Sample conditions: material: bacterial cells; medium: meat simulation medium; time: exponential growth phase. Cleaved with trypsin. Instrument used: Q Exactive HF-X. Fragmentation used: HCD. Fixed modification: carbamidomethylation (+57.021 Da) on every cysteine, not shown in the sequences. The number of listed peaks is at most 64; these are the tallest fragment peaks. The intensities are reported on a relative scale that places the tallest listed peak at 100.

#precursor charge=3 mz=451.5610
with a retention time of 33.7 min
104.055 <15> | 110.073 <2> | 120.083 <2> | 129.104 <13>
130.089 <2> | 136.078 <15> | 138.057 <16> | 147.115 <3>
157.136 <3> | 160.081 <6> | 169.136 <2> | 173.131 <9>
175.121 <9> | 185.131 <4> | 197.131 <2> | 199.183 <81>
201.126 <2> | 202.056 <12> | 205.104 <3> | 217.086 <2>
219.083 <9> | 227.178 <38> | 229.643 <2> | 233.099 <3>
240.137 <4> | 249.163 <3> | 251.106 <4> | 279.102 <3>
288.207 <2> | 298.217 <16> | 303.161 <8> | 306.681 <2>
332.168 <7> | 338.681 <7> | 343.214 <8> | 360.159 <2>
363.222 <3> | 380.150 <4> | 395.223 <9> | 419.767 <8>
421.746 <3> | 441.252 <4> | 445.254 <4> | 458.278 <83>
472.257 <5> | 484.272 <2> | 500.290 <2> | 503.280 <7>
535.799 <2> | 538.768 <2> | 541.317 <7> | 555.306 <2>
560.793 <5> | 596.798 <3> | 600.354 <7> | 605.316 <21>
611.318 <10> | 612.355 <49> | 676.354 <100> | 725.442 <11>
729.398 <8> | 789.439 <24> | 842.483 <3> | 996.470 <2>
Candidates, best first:
1. MTDYLEKEPAR - 0.90
Chemical formula: C58H93N15O20S
Monoisotopic mass: 1351.6442 Da
Backbone bonds with an ion: 9 of 10
Protein match: Energy-coupling factor ABC transporter ATP-binding protein (CKN69_03785, A0A4R9CL19)
Residues: 130-140
Organism: Carnobacterium divergens
Measured neutral mass: 1351.661 Da
Order taken from the database: P9-A10
Peaks accounted for: [(104.06, "imm(M)"), (136.08, "imm(Y)"), (175.12, "y1"), (205.10, "a2"), (233.10, "b2"), (343.21, "y3"), (421.75, "y7^2"), (472.26, "y4"), (503.28, "y8^2"), (560.79, "y9^2"), (600.35, "y5"), (611.32, "y10^2"), (729.40, "y6"), (842.48, "y7")]